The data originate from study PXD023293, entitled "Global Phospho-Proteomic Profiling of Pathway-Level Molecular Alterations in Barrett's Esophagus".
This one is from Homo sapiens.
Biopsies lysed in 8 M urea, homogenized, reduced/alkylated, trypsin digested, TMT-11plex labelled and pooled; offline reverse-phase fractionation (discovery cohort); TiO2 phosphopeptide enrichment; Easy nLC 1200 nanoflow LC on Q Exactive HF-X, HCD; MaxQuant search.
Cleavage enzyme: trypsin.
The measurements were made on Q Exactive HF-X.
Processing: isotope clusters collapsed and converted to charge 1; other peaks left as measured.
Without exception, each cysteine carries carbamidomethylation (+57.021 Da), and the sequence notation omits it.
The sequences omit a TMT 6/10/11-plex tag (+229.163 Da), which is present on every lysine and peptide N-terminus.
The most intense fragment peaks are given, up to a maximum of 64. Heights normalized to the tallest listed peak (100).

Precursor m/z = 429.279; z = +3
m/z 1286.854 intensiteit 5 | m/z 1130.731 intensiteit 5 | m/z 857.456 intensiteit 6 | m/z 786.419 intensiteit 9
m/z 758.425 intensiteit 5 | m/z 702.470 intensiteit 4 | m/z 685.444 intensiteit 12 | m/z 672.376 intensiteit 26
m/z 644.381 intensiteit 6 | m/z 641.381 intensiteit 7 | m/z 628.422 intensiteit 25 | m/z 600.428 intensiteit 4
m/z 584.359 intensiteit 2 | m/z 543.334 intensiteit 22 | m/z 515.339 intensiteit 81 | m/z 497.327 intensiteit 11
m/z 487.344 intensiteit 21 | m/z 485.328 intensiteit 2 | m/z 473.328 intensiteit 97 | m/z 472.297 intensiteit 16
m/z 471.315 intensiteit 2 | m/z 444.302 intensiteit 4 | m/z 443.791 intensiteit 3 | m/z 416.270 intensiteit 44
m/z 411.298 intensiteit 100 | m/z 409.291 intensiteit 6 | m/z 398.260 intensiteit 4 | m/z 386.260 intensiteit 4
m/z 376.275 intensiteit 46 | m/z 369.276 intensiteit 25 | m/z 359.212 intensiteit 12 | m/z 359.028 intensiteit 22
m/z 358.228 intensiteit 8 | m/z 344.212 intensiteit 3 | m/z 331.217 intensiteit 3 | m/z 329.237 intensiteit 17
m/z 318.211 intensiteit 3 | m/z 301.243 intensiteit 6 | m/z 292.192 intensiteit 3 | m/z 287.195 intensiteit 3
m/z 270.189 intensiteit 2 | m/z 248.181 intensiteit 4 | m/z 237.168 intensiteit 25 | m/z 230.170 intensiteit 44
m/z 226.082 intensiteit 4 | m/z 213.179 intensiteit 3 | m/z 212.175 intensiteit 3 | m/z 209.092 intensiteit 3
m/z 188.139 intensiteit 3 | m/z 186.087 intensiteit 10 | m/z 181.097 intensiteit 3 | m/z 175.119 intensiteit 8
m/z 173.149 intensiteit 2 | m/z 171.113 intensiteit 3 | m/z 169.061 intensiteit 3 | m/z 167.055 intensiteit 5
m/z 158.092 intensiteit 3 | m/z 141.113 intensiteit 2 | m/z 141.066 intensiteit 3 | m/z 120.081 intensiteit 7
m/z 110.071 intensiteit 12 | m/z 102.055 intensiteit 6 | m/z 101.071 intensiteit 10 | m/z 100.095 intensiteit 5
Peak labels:
101.071	imm Q
230.170	cleaved tag
237.168	y(2)++
376.275	y(1)+
444.302	b(2)+
472.297	y(7)++
473.328	y(2)+
584.359	y(3)-NH3+
685.444	b(5)+
Possible identities: {"LTGIAQPK": "98%"}
Modified residues: only the fixed ones
Calculated mass: 1284.8171 Da
Matched intensity: 30%
Backbone bonds with an ion: 5 of 7
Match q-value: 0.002
Source protein: Homeobox protein TGIF2LX (TGIF2LX, Q8IUE1)
Protein positions: 183-190
Protein's organism: Homo sapiens
Neutral mass: 1284.815 Da